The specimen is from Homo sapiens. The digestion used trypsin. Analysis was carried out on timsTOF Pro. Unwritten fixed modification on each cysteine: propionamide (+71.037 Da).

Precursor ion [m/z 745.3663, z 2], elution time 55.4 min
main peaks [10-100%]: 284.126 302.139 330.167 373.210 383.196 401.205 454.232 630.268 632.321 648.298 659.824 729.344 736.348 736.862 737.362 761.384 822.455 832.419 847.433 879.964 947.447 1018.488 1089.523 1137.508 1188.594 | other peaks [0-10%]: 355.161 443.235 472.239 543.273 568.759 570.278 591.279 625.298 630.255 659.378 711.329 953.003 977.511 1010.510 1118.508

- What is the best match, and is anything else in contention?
  ATEVAADALGEEWK, high

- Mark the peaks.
  1089.523 y10
947.447 y8
1018.488 y9
648.298 y5
284.126 b3-H2O
1188.594 y11
832.419 y7
761.384 y6
729.344 b8
401.205 b4
383.196 b4-H2O
330.167 int(TEV)
302.139 b3
454.232 b5-H2O
373.210 a4
736.348 parent-H2O^2+
472.239 b5
711.329 b8-H2O
591.279 y4
543.273 b6

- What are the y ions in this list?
  y4, y5, y6, y7, y8, y9, y10 and y11.

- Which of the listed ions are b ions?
  b3, b4, b5, b6 and b8.